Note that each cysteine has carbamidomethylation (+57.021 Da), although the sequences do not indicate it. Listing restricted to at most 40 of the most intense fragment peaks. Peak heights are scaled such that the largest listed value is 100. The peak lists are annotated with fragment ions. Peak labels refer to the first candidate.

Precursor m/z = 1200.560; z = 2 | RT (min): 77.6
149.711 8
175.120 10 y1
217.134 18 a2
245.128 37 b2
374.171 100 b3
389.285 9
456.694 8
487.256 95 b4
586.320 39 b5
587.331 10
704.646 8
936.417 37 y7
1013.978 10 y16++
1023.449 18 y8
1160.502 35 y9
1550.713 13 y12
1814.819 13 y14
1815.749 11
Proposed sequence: [Delta:H(2)C(2)]-FAELVYTGFWHSPECEFVR
Probability: 0.90
Modified residues: an acetaldehyde adduct on the N-terminus; Cleavages seen: 9 of 18; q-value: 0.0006; Order taken from the database: F1-A2, Y6-T7, G8-W10, P13-V18

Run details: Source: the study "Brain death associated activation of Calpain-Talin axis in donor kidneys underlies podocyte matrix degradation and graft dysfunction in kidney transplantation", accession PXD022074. Organism(s): Homo sapiens. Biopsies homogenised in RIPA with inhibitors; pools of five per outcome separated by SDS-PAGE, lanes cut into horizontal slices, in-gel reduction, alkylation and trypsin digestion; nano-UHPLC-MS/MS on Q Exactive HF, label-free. Digested with trypsin. The measurements were made on Q Exactive HF.